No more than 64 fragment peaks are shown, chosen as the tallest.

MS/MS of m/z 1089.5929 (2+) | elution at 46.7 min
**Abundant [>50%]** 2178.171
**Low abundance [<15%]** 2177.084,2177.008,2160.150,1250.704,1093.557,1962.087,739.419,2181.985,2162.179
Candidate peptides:
* TDKINELNPAMVISLHINR [60%]
Precursor neutral mass: 2177.171 Da
Interpreted peaks: y6 (739.419); y11 (1250.704); y17 (1962.087); p (2178.171)

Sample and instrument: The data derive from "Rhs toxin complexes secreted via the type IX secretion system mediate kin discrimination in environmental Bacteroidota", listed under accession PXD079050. The sample material stems from Chryseobacterium nematophagum. Recorded for this sample: material: culture supernatant (secreted proteins); time: overnight culture; extract: TCA precipitation. Proteolysis: trypsin. Spectrometer: timsTOF HT.